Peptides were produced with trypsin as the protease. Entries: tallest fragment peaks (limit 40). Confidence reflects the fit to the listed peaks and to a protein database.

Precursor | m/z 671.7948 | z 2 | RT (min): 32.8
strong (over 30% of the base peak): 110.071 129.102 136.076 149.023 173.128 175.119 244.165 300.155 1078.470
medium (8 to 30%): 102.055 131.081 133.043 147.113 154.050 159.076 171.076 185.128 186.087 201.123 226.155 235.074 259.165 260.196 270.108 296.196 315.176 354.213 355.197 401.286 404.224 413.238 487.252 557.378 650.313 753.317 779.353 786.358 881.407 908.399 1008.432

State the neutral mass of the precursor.
The value is 1341.575 Da, the product of (m/z − 1.00728) and 2.

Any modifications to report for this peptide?
Yes, the peptide carries oxidation on M4.

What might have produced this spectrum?
SLSM[Oxidation]EEYDQPK [0.99]

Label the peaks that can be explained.
mz,ion
147.113,y1 +K
244.165,y2 +P
487.252,y4 +DQ
650.313,y5 +Y
779.353,y6 +E
908.399,y7 +E
201.123,b2 +SL
129.102,y1-H2O
226.155,y2-H2O
354.213,y3-H2O
355.197,y3-NH3
1078.470,y9-CH4SO
173.128,a2
102.055,imm. E
136.076,imm. Y

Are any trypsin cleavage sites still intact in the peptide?
No missed sites.

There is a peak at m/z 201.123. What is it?
At m/z 201.123: b2, corresponding to the first 2 residues (SL), charge 1+.

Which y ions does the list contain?
y1, y2, y4, y5, y6 and y7.

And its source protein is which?
Family S33 non-peptidase homologue (S33 family) (A0A3Q0KUE1), residues 317 to 327.